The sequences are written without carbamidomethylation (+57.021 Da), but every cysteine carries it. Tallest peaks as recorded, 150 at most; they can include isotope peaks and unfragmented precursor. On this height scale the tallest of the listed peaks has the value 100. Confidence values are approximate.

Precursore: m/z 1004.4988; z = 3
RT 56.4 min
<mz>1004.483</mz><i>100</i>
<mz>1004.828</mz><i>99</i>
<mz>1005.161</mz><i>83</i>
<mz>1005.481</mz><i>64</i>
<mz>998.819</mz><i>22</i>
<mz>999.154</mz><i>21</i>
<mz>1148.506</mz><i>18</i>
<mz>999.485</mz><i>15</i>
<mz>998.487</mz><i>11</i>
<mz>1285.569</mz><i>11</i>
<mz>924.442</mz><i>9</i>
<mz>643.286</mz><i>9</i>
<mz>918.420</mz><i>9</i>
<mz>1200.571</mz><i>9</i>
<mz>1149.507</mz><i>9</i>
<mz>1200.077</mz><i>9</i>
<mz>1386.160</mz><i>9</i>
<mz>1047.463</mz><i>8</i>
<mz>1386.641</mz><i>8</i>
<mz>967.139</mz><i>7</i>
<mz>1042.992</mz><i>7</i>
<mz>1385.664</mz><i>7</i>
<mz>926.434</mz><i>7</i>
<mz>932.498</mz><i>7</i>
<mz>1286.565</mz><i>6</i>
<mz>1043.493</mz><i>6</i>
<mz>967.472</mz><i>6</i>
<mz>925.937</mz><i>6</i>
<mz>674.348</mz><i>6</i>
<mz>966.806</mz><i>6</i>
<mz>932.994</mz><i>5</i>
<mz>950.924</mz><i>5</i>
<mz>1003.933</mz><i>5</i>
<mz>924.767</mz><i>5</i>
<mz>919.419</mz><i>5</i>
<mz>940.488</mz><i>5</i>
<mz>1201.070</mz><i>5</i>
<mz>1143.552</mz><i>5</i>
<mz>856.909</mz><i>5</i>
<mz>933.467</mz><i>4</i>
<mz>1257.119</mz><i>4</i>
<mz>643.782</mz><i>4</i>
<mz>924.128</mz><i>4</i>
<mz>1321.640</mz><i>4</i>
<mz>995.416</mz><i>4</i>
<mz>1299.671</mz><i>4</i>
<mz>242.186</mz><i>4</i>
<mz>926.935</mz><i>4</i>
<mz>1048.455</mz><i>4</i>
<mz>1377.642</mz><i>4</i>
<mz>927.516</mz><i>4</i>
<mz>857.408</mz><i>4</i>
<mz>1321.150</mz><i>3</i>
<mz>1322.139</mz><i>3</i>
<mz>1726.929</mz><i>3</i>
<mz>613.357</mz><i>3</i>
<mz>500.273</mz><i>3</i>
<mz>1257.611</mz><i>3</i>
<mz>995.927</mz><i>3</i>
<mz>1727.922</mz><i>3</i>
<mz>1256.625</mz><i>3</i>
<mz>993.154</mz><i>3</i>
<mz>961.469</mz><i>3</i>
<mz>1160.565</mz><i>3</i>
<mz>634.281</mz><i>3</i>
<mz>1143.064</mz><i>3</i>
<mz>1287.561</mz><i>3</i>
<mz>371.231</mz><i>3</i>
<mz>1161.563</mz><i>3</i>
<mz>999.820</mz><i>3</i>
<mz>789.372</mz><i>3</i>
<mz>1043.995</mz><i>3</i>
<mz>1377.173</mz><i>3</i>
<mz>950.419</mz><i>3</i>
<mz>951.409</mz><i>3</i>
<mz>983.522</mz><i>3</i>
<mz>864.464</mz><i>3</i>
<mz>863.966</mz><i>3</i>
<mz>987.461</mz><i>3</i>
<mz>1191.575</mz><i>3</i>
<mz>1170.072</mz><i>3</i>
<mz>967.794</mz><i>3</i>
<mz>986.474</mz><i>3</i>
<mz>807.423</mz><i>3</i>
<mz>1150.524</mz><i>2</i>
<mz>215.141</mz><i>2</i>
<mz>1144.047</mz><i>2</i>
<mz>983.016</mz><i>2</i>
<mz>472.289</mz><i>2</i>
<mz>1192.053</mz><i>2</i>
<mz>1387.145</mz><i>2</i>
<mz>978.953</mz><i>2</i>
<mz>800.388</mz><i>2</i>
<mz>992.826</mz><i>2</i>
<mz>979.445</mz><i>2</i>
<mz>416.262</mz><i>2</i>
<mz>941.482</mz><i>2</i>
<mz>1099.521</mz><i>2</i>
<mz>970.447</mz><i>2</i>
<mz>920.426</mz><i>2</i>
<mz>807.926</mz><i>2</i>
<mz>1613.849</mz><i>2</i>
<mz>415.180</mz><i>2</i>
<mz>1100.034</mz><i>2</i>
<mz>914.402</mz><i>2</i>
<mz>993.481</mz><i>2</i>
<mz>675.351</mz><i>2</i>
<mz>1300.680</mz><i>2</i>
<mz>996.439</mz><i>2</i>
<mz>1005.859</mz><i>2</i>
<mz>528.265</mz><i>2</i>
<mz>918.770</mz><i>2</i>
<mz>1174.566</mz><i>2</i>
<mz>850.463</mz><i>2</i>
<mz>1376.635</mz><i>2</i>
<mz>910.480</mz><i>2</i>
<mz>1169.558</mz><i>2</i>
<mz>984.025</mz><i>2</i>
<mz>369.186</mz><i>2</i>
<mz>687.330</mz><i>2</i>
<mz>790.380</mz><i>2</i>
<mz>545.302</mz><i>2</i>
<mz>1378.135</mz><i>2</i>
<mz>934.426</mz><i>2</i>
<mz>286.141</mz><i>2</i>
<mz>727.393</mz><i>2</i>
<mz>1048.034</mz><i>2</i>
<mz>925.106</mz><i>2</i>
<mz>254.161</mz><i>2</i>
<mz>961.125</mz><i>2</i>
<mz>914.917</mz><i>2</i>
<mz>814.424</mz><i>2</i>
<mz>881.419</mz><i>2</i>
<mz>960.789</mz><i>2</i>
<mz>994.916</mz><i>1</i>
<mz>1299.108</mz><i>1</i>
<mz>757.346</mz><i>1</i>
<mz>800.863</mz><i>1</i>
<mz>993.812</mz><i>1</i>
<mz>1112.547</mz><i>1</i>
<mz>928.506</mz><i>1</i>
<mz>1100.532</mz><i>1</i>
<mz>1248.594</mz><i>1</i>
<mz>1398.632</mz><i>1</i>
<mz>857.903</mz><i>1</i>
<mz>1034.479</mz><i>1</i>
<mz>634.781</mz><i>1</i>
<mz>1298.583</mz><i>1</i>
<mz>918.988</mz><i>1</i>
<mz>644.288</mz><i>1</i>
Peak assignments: 242.186 b(2); 371.231 b(3); 416.262 y(3); 500.273 b(4); 545.302 y(4); 613.357 b(5); 634.281 y(10)-H2O(2+); 634.781 y(10)-H2O(2+) isotope; 643.286 y(10)(2+); 643.782 y(10)(2+) isotope; 644.288 y(10)(2+) 2nd isotope; 674.348 y(5); 675.351 y(5) isotope; 727.393 b(6); 789.372 y(6); 790.380 y(6) isotope; 807.423 b(14)(2+); 807.926 b(14)(2+) isotope; 814.424 b(7); 856.909 y(14)(2+); 857.408 y(14)(2+) isotope; 857.903 y(14)(2+) 2nd isotope; 863.966 b(15)(2+); 864.464 b(15)(2+) isotope; 910.480 b(8)-NH3; 918.420 y(7); 919.419 y(7) isotope; 920.426 y(7) 2nd isotope; 927.516 b(8); 932.498 b(16)(2+); 932.994 b(16)(2+) isotope; 966.806 y(24)(3+); 967.139 y(24)(3+) isotope; 967.472 y(24)(3+) 2nd isotope; 970.447 y(16)-NH3(2+); 978.953 y(16)(2+); 983.016 b(17)(2+); 983.522 b(17)(2+) isotope; 984.025 b(17)(2+) 2nd isotope; 998.487 precursor-H2O(3+); 998.819 precursor-NH3(3+); 999.154 precursor-NH3(3+) isotope; 999.485 precursor-NH3(3+) 2nd isotope; 999.820 precursor-NH3(3+) 3rd isotope; 1042.992 y(17)(2+); 1043.493 y(17)(2+) isotope; 1043.995 y(17)(2+) 2nd isotope; 1047.463 y(8); 1099.521 y(18)(2+); 1143.064 y(19)(2+); 1148.506 y(9); 1149.507 y(9) isotope; 1160.565 b(20)-H2O(2+); 1169.558 b(20)(2+); 1191.575 y(20)-NH3(2+); 1200.077 y(20)(2+); 1200.571 y(20)(2+) isotope; 1201.070 y(20)(2+) 2nd isotope; 1256.625 y(21)(2+); 1257.119 y(21)(2+) isotope; 1257.611 y(21)(2+) 2nd isotope; 1285.569 y(10); 1286.565 y(10) isotope; 1287.561 y(10) 2nd isotope; 1299.671 b(11); 1300.680 b(11) isotope; 1321.150 y(22)(2+); 1321.640 y(22)(2+) isotope; 1322.139 y(22)(2+) 2nd isotope; 1376.635 y(23)-H2O(2+); 1385.664 y(23)(2+); 1386.160 y(23)(2+) isotope; 1398.632 y(11); 1613.849 b(14); 1726.929 b(15); 1727.922 b(15) isotope
Candidate: IKEEINSIKEDLSNIHTEEDEEIQR
Match probability: 0.99
Elemental formula: C126H207N35O50
Intensity explained: 41%
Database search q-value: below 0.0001
Protein: cytochrome-c oxidase (cox2, E6ZES9)
Position in protein: 1131-1155
Organism: Ectocarpus siliculosus
Neutral mass: 3010.475 Da
Stretches of unproven order: E10-D11, L12-N14, I23-R25

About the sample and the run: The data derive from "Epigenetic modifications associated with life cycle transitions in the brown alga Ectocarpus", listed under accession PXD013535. Organism: Ectocarpus siliculosus. Experimental condition: strain: Ec32; material: histones from isolated nuclei; extract: acid-extracted histones, SDS-PAGE gel band, protease digest. Protein digestion was performed with trypsin. Instrument: Q Exactive HF-X, HCD.